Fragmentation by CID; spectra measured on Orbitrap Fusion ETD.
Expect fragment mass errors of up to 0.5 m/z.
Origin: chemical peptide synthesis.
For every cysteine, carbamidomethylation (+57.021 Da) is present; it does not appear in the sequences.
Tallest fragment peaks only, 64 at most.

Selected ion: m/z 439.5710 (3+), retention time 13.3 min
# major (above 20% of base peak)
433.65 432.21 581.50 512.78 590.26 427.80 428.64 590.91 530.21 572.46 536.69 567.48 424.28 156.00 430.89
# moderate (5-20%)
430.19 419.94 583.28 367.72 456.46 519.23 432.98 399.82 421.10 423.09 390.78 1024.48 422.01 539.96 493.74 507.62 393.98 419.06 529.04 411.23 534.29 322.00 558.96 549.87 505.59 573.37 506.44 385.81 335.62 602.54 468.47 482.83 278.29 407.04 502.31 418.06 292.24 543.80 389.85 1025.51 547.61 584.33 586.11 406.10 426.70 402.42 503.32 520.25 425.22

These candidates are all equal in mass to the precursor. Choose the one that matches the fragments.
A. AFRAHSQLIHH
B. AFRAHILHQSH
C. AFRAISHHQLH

The answer is A.

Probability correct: 99%
Fragment matches:
  156.00 y1
  406.10 y3
  519.23 y4
  367.72 y6++
  549.87 y9++
  583.28 b5
  292.24 b5++
  335.62 b6++
  399.82 b7++
  456.46 b8++
  1024.48 b9
  512.78 b9++
  581.50 b10++
  390.78 b7-H2O++
  572.46 b10-H2O++
  433.65 precursor-H2O+++
  520.25 y4 iso1
  584.33 b5 iso1
  1025.51 b9 iso1